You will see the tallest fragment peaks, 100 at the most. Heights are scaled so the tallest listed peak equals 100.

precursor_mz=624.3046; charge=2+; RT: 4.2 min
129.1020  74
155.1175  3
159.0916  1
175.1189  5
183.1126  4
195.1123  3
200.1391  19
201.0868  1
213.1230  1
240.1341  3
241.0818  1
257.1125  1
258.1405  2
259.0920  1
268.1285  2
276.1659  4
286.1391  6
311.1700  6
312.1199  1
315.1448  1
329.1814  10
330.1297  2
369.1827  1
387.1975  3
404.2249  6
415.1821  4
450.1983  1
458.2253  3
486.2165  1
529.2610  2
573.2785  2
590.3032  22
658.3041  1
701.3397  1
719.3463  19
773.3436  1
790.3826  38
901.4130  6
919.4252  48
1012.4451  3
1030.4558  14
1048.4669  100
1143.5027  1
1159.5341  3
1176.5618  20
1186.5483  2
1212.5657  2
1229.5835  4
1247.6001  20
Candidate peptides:
1. AKEEAEWQTR - 99%
Molecular formula: C53H82N16O19; Monoisotopic mass: 1246.5942 Da; Precursor mass error: +0.3 ppm; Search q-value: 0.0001; Stretches of unproven order: none
Fragment assignments:
  1048.4669 y8+
  919.4252 y7+
  790.3826 y6+
  590.3032 y4+
  1176.5618 y9+
  1247.6001 p+
  200.1391 b2+
  719.3463 y5+
  1030.4558 y8-H2O+
  329.1814 b3+
  404.2249 y3+
  311.1700 b3-H2O+
  901.4130 y7-H2O+
  175.1189 y1+
  276.1659 y2+
  183.1126 b2-NH3+
  458.2253 b4+
  1159.5341 y9-NH3+
  387.1975 y3-NH3+
  573.2785 y4-NH3+
  330.1297 internal EEA
  529.2610 b5+
  312.1199 internal EEA-H2O
  658.3041 b6+
  159.0916 immonium W
  701.3397 y5-H2O+
  315.1448 internal WQ
  201.0868 internal EA
  259.0920 internal EE
  241.0818 internal EE-H2O

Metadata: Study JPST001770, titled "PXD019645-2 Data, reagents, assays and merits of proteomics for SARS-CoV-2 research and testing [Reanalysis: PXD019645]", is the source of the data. Proteolytic enzyme: trypsin. Instrument of acquisition: Orbitrap Fusion Lumos.